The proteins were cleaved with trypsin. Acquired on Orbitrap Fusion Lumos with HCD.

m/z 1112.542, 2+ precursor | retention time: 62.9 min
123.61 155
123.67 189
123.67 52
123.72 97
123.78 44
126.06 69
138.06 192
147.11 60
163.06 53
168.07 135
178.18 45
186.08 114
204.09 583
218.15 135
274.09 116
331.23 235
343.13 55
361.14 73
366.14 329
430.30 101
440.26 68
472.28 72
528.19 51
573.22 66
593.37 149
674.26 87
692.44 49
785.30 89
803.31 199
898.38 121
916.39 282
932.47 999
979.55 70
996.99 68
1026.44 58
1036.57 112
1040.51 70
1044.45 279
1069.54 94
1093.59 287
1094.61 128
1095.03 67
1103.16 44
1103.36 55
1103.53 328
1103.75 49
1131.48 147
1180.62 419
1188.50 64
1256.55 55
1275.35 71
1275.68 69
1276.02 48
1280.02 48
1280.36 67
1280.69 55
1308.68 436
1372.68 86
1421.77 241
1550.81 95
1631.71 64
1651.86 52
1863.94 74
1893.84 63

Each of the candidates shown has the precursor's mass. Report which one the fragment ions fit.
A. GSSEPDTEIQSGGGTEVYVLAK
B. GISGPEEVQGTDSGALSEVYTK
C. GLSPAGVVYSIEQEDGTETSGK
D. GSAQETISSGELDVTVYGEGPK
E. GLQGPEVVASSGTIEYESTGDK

GSSEPDTEIQSGGGTEVYVLAK, labeled A. Matched b and y fragment ions: 28 for A, 1 for B, 1 for C, 2 for D and 1 for E.

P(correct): 99%
Ion assignments:
y(1)	147.11
y(2)	218.15
y(3)	331.23
b(4)-18	343.13
b(4)	361.14
y(4)	430.30
b(6)	573.22
y(5)	593.37
b(7)	674.26
y(6)	692.44
b(8)-18	785.30
b(8)	803.31
b(9)-18	898.38
b(9)	916.39
y(18)^2	932.47
y(9)	979.55
y(19)^2	996.99
b(10)-18	1026.44
y(10)	1036.57
y(20)^2	1040.51
b(10)	1044.45
y(11)	1093.59
prec-18^2	1103.53
b(11)	1131.48
y(12)	1180.62
b(12)	1188.50
y(13)	1308.68
y(14)	1421.77
y(15)	1550.81
b(17)	1631.71
y(16)	1651.86
y(18)	1863.94
b(19)	1893.84